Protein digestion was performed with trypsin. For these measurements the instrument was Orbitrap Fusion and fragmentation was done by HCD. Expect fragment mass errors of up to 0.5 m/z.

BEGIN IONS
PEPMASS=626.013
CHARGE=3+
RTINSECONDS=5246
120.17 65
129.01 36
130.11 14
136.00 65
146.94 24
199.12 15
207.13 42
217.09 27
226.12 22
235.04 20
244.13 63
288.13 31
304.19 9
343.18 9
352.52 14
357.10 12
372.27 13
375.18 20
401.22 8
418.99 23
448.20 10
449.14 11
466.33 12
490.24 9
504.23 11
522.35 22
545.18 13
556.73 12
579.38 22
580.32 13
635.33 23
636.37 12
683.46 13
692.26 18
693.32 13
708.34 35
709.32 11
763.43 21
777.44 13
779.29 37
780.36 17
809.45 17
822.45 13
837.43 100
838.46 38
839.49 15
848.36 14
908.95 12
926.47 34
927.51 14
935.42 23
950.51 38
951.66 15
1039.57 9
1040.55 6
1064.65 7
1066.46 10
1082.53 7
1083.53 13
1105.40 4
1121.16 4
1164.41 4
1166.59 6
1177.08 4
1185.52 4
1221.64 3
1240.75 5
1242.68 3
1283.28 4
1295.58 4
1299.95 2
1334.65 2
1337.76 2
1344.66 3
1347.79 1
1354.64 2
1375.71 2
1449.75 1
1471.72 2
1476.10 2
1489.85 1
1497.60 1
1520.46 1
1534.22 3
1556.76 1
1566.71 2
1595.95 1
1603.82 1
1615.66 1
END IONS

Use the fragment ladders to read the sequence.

The precursor at m/z 626.013, charge 3+, has a neutral mass of 1875.017 Da.

y series, C-terminal end first, starting from the mass of water plus a proton (19.018):
y1 146.94: +127.92 = K/Q
y2 244.13: +97.19 = P
y3 343.18: +99.05 = V
y5 545.18: +202.00 = a mass that would fit A + M, or C + V, or D + S, or T + T
y6 692.26: +147.08 = F
y7 779.29: +87.03 = S
y8 926.47: +147.18 = F
y9 1039.57: +113.10 = L/I
Beyond the last y ion, up to the whole peptide (MH+): 836.45 = an unread stretch

b series (read from the N-terminus; start 1.007, a proton):
b 466.33: +465.32 = an unread stretch
b 579.38: +113.05 = L/I
b 708.34: +128.96 = E
b 837.43: +129.09 = E
b 950.51: +113.08 = L/I

Putting the steps together: [gap 465.32]LEELFSF[gap 202.00]VP(K/Q). This is not a full sequence. L stands for leucine or isoleucine, which have the same mass.

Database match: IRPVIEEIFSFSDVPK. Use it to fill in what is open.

IRPV weighs 465.306, for the gap of 465.32.
SD weighs 202.059, for the gap of 202.00.
Calculated mass 1875.014 Da; observed 1875.017 Da.

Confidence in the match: 0.99
Peak labels: Imm-F 120.17; y1-H2O 129.01; b2++ 136.00; y1 146.94; y2-H2O 226.12; y2 244.13; y3 343.18; b4-H2O 448.20; b4-NH3 449.14; b4 466.33; y5 545.18; b5 579.38; y6 692.26; b6 708.34; b6 M+1 709.32; y7 779.29; y7 M+1 780.36; a7 809.45; b7 837.43; b7 M+1 838.46; y8 926.47; y8 M+1 927.51; b8 950.51; b8 M+1 951.66; y9 1039.57; y9 M+1 1040.55; b10-H2O 1166.59